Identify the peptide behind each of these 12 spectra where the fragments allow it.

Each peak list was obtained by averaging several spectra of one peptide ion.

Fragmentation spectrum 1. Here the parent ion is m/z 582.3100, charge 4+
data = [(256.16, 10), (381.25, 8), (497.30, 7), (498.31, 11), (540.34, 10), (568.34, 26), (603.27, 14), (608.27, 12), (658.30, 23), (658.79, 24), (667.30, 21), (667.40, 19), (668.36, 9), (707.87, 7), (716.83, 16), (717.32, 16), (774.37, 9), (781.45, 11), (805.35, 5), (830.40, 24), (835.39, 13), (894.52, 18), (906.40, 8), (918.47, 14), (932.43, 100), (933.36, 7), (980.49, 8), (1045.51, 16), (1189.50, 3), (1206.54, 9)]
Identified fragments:
835.39  y7
932.43  y8 +P
1045.51  y9 +L
603.27  y10++ +C[Carbamidomethyl]
667.30  y11++ +Q
716.83  y12++ +V
830.40  y14++ +NL
256.16  b3 +IAA
497.30  b6 +LGA
568.34  b7 +A
667.40  b8 +V
781.45  b9 +N
894.52  b10 +L
717.32  y6-NH3
658.30  y11-H2O++
658.79  y11-NH3++
540.34  a7
Peptide: IAALGAAVNLVQC[Carbamidomethyl]LPTNSDRDK
Conf.: near certain

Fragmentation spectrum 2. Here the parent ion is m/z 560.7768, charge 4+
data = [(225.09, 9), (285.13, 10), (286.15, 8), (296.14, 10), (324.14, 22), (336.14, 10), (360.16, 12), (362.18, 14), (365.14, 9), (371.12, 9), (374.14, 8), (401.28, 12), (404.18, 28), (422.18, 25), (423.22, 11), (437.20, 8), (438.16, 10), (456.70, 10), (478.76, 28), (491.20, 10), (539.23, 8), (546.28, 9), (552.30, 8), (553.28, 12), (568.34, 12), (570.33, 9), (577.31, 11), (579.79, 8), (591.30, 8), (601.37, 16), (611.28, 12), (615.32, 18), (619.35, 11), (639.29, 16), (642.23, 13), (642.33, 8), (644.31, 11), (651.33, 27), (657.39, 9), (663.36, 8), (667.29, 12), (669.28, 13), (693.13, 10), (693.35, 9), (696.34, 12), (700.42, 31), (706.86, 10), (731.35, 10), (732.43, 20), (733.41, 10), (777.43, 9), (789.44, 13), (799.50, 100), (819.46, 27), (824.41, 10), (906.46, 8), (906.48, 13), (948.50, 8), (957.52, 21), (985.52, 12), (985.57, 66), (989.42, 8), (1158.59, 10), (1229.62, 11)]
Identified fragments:
619.35  y5
732.43  y6 +L
819.46  y7 +S
478.76  y8++ +H
1158.59  y10 +AM
579.79  y10++
1229.62  y11 +A
615.32  y11++
285.13  b2 +HF
422.18  b3 +H
667.29  b6 +SSA
642.33  y12-NH3++
404.18  b3-H2O
491.20  b4-H2O
639.29  a6
374.14  internal C[Carbamidomethyl]AAA
Peptide: HFHSSAIC[Carbamidomethyl]AAAMHSLSIPFR
Conf.: very likely

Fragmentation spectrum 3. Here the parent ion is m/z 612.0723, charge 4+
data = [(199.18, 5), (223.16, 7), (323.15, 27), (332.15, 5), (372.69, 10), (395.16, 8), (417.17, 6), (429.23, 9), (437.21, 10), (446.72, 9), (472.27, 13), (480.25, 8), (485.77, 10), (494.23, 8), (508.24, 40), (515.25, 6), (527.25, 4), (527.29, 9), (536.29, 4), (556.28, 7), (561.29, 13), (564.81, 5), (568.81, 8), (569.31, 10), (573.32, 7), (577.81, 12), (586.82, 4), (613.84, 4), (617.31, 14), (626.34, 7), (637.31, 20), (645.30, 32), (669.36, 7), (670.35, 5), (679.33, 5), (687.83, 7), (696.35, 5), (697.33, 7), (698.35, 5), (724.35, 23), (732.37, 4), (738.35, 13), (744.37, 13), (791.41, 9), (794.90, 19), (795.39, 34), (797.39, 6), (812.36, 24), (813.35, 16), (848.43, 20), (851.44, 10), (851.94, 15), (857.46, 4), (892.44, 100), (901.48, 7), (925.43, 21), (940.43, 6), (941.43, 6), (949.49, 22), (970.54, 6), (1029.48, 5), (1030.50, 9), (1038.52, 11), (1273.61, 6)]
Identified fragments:
561.29  y5
724.35  y6 +Y
795.39  y7 +A
892.44  y8 +P
446.72  y8++
1029.48  y9 +H
515.25  y9++
1273.61  y11 +PF
637.31  y11++
687.83  y12++ +T
738.35  y13++ +T
794.90  y14++ +I
851.44  y15++ +L
670.35  y18+++ +AHV
732.37  y20+++ +AD
437.21  b4
508.24  b5 +A
645.30  b6 +H
323.15  b6++
744.37  b7 +V
372.69  b7++
857.46  b8 +L
429.23  b8++
970.54  b9 +I
485.77  b9++
536.29  b10++ +T
586.82  b11++ +T
527.29  b10-H2O++
577.81  b11-H2O++
626.34  b12-H2O++
223.16  a2
480.25  a5
617.31  a6
332.15  internal PAY
395.16  internal ADAH
851.94  y15++ isotope
Peptide: HIADAHVLITTPFHPAYVTADR
Conf.: near certain

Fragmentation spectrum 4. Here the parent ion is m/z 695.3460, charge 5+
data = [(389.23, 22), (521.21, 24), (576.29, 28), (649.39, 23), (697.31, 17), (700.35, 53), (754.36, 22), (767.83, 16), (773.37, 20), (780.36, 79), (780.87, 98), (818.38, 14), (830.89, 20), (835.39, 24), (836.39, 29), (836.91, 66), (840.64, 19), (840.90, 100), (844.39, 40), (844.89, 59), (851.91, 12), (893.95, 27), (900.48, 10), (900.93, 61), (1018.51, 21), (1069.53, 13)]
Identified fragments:
389.23  y3 +LEK
649.39  y5 +FL
900.48  y7 +NH
576.29  y9++ +HN
700.35  y11++ +TF
780.36  y12++ +C[Carbamidomethyl]
836.91  y13++ +I
844.39  b14++
900.93  b15++ +L
835.39  b14-H2O++
780.87  y12++ isotope
844.89  b14++ isotope
Peptide: IAEESHHFHHLVSYLIC[Carbamidomethyl]TFHNNHFLLEK
Conf.: very likely

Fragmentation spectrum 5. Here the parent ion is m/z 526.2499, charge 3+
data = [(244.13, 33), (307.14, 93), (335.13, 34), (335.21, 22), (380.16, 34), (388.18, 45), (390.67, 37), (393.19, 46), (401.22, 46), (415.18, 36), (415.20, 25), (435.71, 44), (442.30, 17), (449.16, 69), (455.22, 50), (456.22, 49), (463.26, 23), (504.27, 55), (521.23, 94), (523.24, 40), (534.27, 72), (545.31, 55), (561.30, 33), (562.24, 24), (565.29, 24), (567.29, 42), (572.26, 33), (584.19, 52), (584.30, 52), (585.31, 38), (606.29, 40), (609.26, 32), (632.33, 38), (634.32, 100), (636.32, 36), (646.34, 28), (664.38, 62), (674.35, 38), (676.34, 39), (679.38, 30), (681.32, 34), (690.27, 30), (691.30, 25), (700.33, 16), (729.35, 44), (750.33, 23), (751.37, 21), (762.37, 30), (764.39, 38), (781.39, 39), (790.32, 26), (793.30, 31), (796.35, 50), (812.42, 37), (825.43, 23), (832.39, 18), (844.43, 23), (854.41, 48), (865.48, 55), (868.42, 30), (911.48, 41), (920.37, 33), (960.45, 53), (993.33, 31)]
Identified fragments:
307.14  y2 +C[Carbamidomethyl]K
521.23  y4 +VD
634.32  y5 +I
781.39  y6 +F
868.42  y7 +S
415.18  b4
562.24  b5 +F
796.35  b7 +FS
764.39  y6-NH3
691.30  b6-H2O
449.16  internal GDEF
Peptide: IGDEFFSFIVDC[Carbamidomethyl]K
Conf.: near certain

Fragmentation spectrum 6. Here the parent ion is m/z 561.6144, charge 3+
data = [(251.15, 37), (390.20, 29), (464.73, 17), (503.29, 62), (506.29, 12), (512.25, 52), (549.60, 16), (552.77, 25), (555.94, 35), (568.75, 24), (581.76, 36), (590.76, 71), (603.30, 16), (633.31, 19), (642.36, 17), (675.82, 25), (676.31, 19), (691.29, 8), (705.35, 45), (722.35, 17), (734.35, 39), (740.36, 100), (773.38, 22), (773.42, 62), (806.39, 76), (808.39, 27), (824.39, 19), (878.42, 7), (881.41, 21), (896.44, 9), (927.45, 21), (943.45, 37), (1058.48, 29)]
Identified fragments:
503.29  y4
705.35  y6 +SD
806.39  y7 +T
943.45  y8 +H
1058.48  y9 +D
773.38  y13++
251.15  b2 +HL
512.25  b4 +NF
740.36  b6 +ID
590.76  b10++
675.82  b12++ +IG
722.35  b6-H2O
581.76  b10-H2O++
555.94  p-NH3+++
676.31  b12++ isotope
Peptide: HLNFIDHTSDIGWK
Conf.: near certain

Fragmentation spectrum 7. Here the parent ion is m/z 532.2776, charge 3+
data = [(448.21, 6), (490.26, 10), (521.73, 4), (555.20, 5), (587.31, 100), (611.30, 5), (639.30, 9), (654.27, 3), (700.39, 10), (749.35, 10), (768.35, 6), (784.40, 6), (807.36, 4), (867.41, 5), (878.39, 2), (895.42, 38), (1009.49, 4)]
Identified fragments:
490.26  y4
587.31  y5 +P
700.39  y6 +I
639.30  b6
895.42  b8 +QQ
448.21  b8++
749.35  b7-H2O
878.39  b8-NH3
611.30  a6
867.41  a8
Peptide: IVHSDSQQIPSVER
Conf.: very likely

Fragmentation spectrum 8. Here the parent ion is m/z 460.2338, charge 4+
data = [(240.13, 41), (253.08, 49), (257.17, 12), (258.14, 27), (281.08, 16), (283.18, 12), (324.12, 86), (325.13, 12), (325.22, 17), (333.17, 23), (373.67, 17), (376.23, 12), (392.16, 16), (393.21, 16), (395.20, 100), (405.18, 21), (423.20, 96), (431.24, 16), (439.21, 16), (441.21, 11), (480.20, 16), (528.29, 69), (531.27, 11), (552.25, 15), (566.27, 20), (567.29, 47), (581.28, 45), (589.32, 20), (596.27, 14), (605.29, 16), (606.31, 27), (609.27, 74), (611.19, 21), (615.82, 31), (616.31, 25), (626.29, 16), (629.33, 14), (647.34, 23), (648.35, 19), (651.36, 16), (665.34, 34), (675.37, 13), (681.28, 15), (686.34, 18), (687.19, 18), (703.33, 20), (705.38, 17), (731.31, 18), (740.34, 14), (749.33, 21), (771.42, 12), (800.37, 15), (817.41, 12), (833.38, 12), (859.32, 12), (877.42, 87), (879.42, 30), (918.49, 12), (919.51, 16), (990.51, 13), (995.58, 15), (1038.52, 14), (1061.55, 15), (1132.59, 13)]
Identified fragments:
431.24  y3 +FHK
528.29  y4 +P
665.34  y5 +H
333.17  y5++
877.42  y7 +PD
439.21  y7++
990.51  y8 +L
1061.55  y9 +A
531.27  y9++
1132.59  y10 +A
253.08  b2 +HD
324.12  b3 +A
423.20  b4 +V
609.27  b5 +W
606.31  y11-H2O++
405.18  b4-H2O
395.20  a4
581.28  a5
240.13  internal PAA
731.31  internal PDHPFH
325.13  b3 isotope
Peptide: HDAVWPAALPDHPFHK
Conf.: near certain

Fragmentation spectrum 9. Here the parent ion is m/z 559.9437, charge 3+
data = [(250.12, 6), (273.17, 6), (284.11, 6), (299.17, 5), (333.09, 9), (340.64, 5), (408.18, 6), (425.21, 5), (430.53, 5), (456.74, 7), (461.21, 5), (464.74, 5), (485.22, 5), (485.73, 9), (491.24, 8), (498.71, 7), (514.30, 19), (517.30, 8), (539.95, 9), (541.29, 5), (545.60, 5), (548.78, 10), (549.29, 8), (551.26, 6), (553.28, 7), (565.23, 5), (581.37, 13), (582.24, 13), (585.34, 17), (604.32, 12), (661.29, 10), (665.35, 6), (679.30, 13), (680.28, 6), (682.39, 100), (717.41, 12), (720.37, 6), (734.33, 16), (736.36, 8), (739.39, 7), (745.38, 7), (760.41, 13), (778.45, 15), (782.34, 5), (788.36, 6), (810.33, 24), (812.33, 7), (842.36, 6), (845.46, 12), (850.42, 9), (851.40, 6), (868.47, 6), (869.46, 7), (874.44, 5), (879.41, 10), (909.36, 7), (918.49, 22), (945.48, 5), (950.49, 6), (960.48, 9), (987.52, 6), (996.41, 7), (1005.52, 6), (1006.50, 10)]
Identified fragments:
514.30  y4
585.34  y5 +A
682.39  y6 +P
868.47  y7 +W
548.78  y9++ +PM
582.24  b5
679.30  b6 +P
810.33  b7 +M
996.41  b8 +W
498.71  b8++
661.29  b6-H2O
782.34  a7
549.29  y9++ isotope
Peptide: LDHSEPMWPANKPR
Conf.: very likely

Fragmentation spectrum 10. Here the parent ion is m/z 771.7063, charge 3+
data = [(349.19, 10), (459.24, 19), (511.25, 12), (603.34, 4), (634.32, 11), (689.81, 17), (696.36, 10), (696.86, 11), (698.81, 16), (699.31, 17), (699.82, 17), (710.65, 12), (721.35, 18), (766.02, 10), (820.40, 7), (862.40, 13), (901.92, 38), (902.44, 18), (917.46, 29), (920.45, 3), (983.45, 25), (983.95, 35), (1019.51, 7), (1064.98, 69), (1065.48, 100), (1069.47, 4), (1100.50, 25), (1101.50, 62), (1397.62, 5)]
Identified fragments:
634.32  y5
721.35  y6 +S
820.40  y7 +V
917.46  y8 +P
459.24  y8++
696.36  y12++
901.92  y15++ +C[Carbamidomethyl]NH
983.45  y16++ +Y
1064.98  y17++ +Y
1100.50  y18++ +A
511.25  b4
698.81  b11++
689.81  b11-H2O++
766.02  p-NH3+++
696.86  y12++ isotope
699.31  b11++ isotope
699.82  b11++ 2nd isotope
902.44  y15++ isotope
983.95  y16++ isotope
1065.48  y17++ isotope
Peptide: IAYYC[Carbamidomethyl]NHPLYTPVSDLQMK
Conf.: near certain

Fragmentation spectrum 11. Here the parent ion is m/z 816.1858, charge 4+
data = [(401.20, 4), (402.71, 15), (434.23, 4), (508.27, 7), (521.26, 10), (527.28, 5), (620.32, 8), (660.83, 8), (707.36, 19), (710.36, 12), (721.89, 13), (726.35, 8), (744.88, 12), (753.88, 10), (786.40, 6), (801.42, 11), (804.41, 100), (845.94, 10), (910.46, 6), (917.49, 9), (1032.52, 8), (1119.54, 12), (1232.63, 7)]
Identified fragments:
434.23  y4
521.26  y5 +S
620.32  y6 +V
707.36  y7 +S
804.41  y8 +P
402.71  y8++
917.49  y9 +I
1032.52  y10 +D
1119.54  y11 +S
1232.63  y12 +L
721.89  y14++ +PL
786.40  y15++ +E
660.83  b13++
710.36  b14++ +V
753.88  b15++ +S
845.94  b17++ +IA
910.46  b18++ +E
744.88  b15-H2O++
801.42  b16-H2O++
401.20  internal SIAE
Peptide: IVLAASGVDHDELVSIAEPLLSDIPSVSGTTR
Conf.: very likely

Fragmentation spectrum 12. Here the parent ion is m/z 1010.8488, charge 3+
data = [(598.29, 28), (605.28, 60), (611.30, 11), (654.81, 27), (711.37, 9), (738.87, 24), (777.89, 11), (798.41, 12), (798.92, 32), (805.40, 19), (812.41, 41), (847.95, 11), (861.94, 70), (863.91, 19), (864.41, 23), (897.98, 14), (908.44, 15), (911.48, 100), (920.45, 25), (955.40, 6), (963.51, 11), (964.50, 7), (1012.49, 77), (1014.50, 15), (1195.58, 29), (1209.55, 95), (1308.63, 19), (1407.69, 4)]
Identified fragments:
812.41  y7
1209.55  y11
605.28  y11++
1308.63  y12 +V
654.81  y12++
1407.69  y13 +V
777.89  y14++ +F
611.30  b7
908.44  b10 +PAE
738.87  b16++
861.94  b18++ +FV
911.48  b19++ +V
Peptide: KVPGGGDPAELVLDAGFVVPDANAFGNTFR
Conf.: toss-up

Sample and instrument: The origin of the sample is Zea mays. Peptide fragmentation: CID.